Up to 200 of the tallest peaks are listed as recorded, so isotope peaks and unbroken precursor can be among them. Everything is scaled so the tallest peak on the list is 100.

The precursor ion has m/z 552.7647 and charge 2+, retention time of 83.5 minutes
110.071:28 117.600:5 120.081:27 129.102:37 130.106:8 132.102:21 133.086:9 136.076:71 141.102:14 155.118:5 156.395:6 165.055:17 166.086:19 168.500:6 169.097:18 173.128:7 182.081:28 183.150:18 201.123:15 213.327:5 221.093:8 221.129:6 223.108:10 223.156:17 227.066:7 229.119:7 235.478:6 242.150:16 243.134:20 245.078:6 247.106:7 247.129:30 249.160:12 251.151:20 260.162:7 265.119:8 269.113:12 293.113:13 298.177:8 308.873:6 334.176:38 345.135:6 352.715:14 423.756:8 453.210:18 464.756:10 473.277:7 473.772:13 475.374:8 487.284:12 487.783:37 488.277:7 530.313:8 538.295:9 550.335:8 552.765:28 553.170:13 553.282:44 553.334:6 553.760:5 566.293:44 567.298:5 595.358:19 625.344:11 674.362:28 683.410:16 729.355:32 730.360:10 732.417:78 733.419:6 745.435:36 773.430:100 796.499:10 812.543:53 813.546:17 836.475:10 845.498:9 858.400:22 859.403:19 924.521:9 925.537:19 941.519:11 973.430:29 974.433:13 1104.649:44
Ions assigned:
- Imm-Y, 136.076
- b5, 566.293
- b6, 729.355
- y2, 247.129
- b8, 973.430
- precursor^2, 552.765
- Imm-H, 110.071
- b7, 858.400
- y1, 132.102
- b2, 251.151
- b7 isotope, 859.403
- b4, 453.210
- a2, 223.156
- b8 isotope, 974.433
- b6 isotope, 730.360
- a5, 538.295
- y2-18, 229.119
- b5 isotope, 567.298
Matches:
#1 HISDLYEDL | 99%
PTMs: none | Formula: C49H73N11O18 | Bond coverage: 6 of 8 | Protein's organism: Homo sapiens | Precursor neutral mass: 1103.515 Da | Residues whose order the peaks leave open: H1-I2, S3-D4

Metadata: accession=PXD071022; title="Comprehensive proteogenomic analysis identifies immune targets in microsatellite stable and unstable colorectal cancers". Organism of origin: Homo sapiens. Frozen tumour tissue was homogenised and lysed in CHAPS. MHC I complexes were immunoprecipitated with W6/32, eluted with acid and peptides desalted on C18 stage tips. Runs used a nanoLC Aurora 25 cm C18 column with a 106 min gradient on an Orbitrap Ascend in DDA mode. Sample details: material: primary tumor tissue (colon); clinical group: mucinous adenocarcinoma; extract: HLA class I peptides (W6/32 immunoprecipitation). No digest: the peptides were measured without adding a protease. The experiment used Orbitrap Ascend as its mass spectrometer.